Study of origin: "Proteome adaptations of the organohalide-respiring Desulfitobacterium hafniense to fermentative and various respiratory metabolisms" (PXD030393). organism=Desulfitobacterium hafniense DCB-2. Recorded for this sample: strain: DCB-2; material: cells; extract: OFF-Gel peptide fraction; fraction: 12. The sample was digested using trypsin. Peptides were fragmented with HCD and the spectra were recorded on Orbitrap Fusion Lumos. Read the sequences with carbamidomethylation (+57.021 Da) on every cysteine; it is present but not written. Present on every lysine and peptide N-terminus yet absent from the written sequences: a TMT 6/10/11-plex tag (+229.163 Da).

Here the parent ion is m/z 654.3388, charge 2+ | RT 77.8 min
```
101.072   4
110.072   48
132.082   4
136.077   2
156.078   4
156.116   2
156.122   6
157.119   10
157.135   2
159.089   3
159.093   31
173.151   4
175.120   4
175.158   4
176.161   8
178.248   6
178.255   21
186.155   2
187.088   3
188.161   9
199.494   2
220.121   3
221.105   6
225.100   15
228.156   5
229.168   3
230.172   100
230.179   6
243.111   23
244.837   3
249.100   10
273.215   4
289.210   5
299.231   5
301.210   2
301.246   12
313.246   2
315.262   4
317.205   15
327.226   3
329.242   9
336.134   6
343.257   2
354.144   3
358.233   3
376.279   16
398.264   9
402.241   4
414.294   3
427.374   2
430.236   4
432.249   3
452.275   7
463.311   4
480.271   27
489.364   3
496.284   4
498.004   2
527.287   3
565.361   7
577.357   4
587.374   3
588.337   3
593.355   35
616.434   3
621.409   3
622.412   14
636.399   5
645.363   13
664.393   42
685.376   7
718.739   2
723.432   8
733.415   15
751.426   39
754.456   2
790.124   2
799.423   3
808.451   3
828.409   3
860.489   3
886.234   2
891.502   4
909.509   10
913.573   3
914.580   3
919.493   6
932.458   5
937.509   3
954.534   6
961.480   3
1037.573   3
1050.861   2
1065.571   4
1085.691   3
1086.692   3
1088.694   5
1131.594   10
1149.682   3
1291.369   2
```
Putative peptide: SYLASWQHS (0.99)
Modified residues: only the fixed ones | Theoretical neutral mass: 1306.6509 Da | Share of listed intensity explained: 56% | Bond coverage: 7 of 8 | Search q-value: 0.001 | Organism: Desulfitobacterium hafniense | Residues the ladder does not order: H8-S9
Ion assignments:
230.172,tag ion
110.072,H immonium
664.393,b4
751.426,b5
593.355,b3
159.093,W immonium
480.271,b2
243.111,y2
225.100,y2-H2O
317.205,b1
733.415,b5-H2O
909.509,a6
723.432,a5
452.275,a2
565.361,a3
919.493,b6-H2O
289.210,a1
636.399,a4
1065.571,b7
101.072,Q immonium
354.144,y3-NH3
937.509,b6
1037.573,a7
828.409,y7
136.077,Y immonium